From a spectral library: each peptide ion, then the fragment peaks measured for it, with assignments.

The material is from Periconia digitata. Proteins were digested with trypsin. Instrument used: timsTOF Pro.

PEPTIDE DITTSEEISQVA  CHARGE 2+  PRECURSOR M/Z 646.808
201.121	8 = a2
229.114	8 = b2
270.142	5
286.138	5
330.161	7 = b3
354.166	6
387.180	6 = y4-NH3
404.207	7 = y4
413.205	7 = b4-H2O
431.211	6 = b4
445.210	11
461.146	5
471.227	8
497.250	5
500.237	5 = b5-H2O
523.224	6
530.205	12
543.751	5
548.215	15
561.245	11
571.763	12
580.787	6
588.248	6
627.279	4
631.265	7
643.281	5
661.298	22
663.260	6
674.293	5
687.306	9
701.769	6
705.296	5
712.311	9
729.339	7
740.293	7
747.363	6
749.334	8
758.312	16 = b7-H2O
763.356	6
773.371	11
775.345	7
776.323	100 = b7
845.347	4
858.383	22
861.398	9
871.398	19 = b8-H2O
874.398	10
876.402	8
889.402	74 = b8
939.439	5
941.405	6
957.453	10
958.426	24 = b9-H2O
963.437	6 = y9
975.459	7
976.449	43 = b9
993.471	10
1049.506	7
1066.508	4
1086.486	20 = b10-H2O
1104.501	30 = b10
1177.409	12
1219.569	9
1257.536	26
Match confidence: high

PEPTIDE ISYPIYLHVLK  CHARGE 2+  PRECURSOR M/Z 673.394
332.208	1
346.176	5 = b3-H2O
374.202	4
460.296	1
461.248	1 = b4
496.319	8 = y4
513.276	1 = internal-YLHV
532.251	1
538.274	2
556.297	2
564.827	1 = y9-NH3²⁺
596.343	2
599.373	1
606.283	1
609.403	7 = y5
624.360	2
625.343	4
646.855	1
695.418	2
705.414	1
723.415	9 = internal-PIYLHV
724.402	1
738.541	1
741.850	1
772.471	17 = y6
789.418	1
836.491	11
847.447	2
885.552	17 = y7
886.541	4
887.475	4
982.605	100 = y8
983.463	1
987.523	1 = b8
1086.603	3 = b9
1145.658	41 = y9
1148.664	2
1214.699	2 = y10-H2O
1215.702	2
1232.697	7 = y10
1346.795	6
Match confidence: high

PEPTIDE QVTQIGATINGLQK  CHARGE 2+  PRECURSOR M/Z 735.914
228.133	3 = b2
293.184	3
311.175	3 = b3-H2O
354.011	3
355.237	5
374.209	4
457.234	2 = b4
478.717	4
497.253	7
508.276	2
525.291	8
530.229	3
536.120	2
552.310	2 = b5-H2O
559.321	5 = y5
570.321	3 = b5
571.773	3
622.366	3 = y12²⁺
622.811	4
623.292	4
656.230	4
675.272	2
676.393	6
679.339	10
683.365	16
704.178	5
705.351	3
706.848	4
715.350	15
716.363	4
718.895	3
726.902	25 = precursor-H2O²⁺
727.351	7
727.537	6
728.223	2
737.568	4
745.330	2
773.444	16 = y7
790.389	2
844.478	3 = y8
850.463	3
857.373	3
873.450	3
876.385	3
881.416	3
883.466	8
901.500	21 = y9
1003.434	9
1014.603	4 = y10
1105.570	5
1116.580	3
1142.642	11 = y11
1174.551	7
1206.655	3
1210.382	6
1226.648	5 = y12-NH3
1240.427	3
1243.707	8 = y12
1244.589	4
1275.607	2
1366.823	10
1452.502	8
1470.770	100
1473.730	28
Match confidence: high

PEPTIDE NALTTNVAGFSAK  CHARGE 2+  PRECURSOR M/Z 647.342
227.090	7
271.196	12
282.213	3
299.168	18 = b3
301.166	11
305.184	8 = y3
327.200	7
329.931	4
400.215	15 = b4
484.256	8
498.760	11
509.276	1 = y5
510.177	13
529.300	3
545.792	13 = y11-H2O²⁺
552.269	10
554.815	19
557.542	1
560.258	15
562.209	10
562.287	10 = y6-H2O
580.300	37 = y6
590.285	12
596.286	15
610.311	1
632.633	6
637.340	8
644.314	8
686.349	8
692.339	7
714.363	9 = b7
734.358	11
793.417	4 = y8
794.417	12
804.852	11
894.464	100 = y9
895.299	8
897.065	4
897.921	3
900.385	9
949.412	5
995.507	77 = y10
1003.477	7
1030.520	9
1090.580	6 = y11-H2O
1109.596	40
1162.571	11
1191.609	8
1211.460	11
1275.678	46
1293.642	39
Match confidence: high

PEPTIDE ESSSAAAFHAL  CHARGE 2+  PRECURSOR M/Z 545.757
108.469	4
245.086	5
279.089	4
309.112	7
317.144	9 = internal-SSAA
337.119	4
340.194	26 = y3
345.136	10
355.118	23
373.136	4 = b4-H2O
383.705	4
398.157	6
410.701	6
414.721	10
415.170	5
426.157	22
427.200	16
437.717	7 = y9²⁺
444.171	12 = b5-H2O
455.697	4
463.722	6
469.672	4
470.250	5
484.252	4
487.259	26 = y4
498.242	21
512.200	4
515.205	21 = b6-H2O
518.750	10
531.249	9
558.298	40 = y5
569.275	11
576.290	4
586.332	5
590.282	9
611.308	9
628.315	4
629.334	100 = y6
639.303	4
644.309	5
653.240	8
656.316	7
675.232	7
680.370	9
684.297	4
700.378	34 = y7
731.365	5
743.344	28
749.310	5
769.398	5 = y8-H2O
777.422	13
787.402	41 = y8
824.350	8
827.430	7
838.426	5
856.431	7 = y9-H2O
865.358	6
870.322	6
874.435	78 = y9
923.338	4
961.448	8
985.514	58
1072.562	8
1090.515	24
Match confidence: high